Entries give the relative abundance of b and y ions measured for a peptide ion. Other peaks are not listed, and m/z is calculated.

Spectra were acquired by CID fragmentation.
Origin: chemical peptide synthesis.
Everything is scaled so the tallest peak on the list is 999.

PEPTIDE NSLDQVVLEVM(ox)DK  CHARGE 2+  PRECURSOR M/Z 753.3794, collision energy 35
(262.1397,40) (y2+) / (315.1663,100) (b3+) / (375.6888,20) (y6++) / (409.1751,360) (y3+) /
(425.2230,30) (y7++) / (430.1932,90) (b4+) / (474.7572,20) (y8++) / (508.2436,589) (y4+) /
(538.7864,30) (y9++) / (558.2518,90) (b5+) / (596.2999,20) (y10++) / (637.2861,719) (y5+) /
(652.8420,60) (y11++) / (657.3203,300) (b6+) / (696.3580,60) (y12++) / (756.3887,20) (b7+) /
(849.4387,999) (y7+) / (869.4727,200) (b8+) / (948.5070,350) (y8+) / (998.5153,250) (b9+) /
(1076.5657,220) (y9+) / (1097.5837,210) (b10+) / (1191.5925,360) (y10+) / (1244.6191,70) (b11+) /
(1304.6766,110) (y11+) / (1359.6461,60) (b12+)

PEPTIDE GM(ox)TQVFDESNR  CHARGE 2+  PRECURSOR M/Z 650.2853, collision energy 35
(205.0641,122) (b2+) / (289.1619,61) (y2+) / (306.1118,158) (b3+) / (376.1939,390) (y3+) /
(434.1704,244) (b4+) / (497.7331,110) (y8++) / (505.2365,451) (y4+) / (533.2388,536) (b5+) /
(548.2569,49) (y9++) / (620.2634,999) (y5+) / (621.7746,536) (y10++) / (680.3073,122) (b6+) /
(767.3318,987) (y6+) / (795.3342,134) (b7+) / (866.4003,512) (y7+) / (924.3768,73) (b8+) /
(994.4589,256) (y8+) / (1011.4088,49) (b9+) / (1095.5065,183) (y9+)

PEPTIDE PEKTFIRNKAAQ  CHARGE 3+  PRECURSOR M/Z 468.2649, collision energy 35
(147.0764,90) (y1+) / (209.1264,20) (y4++) / (218.1135,40) (y2+) / (227.1026,150) (b2+) /
(266.1479,20) (y5++) / (289.1506,10) (y3+) / (302.1605,20) (b5++) / (344.1985,20) (y6++) /
(355.1976,40) (b3+) / (358.7025,20) (b6++) / (400.7405,30) (y7++) / (417.2456,20) (y4+) /
(436.7531,40) (b7++) / (456.2453,699) (b4+) / (474.2747,30) (y8++) / (493.7745,20) (b8++) /
(524.7985,370) (y9++) / (531.2885,30) (y5+) / (557.8220,50) (b9++) / (588.8460,799) (y10++) /
(593.3406,200) (b10++) / (603.3137,60) (b5+) / (628.8591,999) (b11++) / (653.3673,470) (y11++) /
(687.3896,20) (y6+)